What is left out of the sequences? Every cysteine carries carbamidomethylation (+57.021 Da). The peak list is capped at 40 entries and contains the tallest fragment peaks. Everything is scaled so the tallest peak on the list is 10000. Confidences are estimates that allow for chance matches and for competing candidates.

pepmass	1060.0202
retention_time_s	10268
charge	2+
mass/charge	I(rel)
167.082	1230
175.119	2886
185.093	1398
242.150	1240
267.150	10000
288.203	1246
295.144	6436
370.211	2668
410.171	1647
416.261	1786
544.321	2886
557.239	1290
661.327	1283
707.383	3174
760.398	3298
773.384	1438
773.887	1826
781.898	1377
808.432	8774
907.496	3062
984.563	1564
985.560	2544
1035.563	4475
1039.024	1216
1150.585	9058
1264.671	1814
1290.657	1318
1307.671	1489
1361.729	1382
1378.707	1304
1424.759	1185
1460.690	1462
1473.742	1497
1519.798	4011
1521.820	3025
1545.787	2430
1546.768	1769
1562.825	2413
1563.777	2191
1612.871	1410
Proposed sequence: FFFDPSAR[Deamidated]DQVTYQQLR (prob. 0.99)
Modified residues: citrullination on R8
Formula: C97H139N25O29
Protein: Epiplakin (EPPK1, P58107)
Protein positions: 1402-1418
Species: Homo sapiens
Stretches of unproven order: F3-D4, P5-S6
Assigned peaks:
  167.082 int. PS-H2O
  175.119 y1
  185.093 int. PS
  242.150 int. QL
  267.150 a2
  288.203 y2
  295.144 b2
  370.211 int. QQL
  410.171 int. FFD
  416.261 y3
  544.321 y4
  557.239 b4
  707.383 y5
  773.384 y13-NH3++
  773.887 y13-NH3++ M+1
  781.898 y13++
  808.432 y6
  907.496 y7
  1035.563 y8
  1150.585 y9
  1307.671 y10
  1378.707 y11

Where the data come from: Sampled organism(s): Homo sapiens. Sample details: material: colon mucosa biopsy (sigmoid); clinical group: ulcerative colitis (non-inflamed tissue); method: nanoLC C18, Q Exactive Plus, positive DDA, label-free. Digestion protease: trypsin. The fragments were produced by HCD.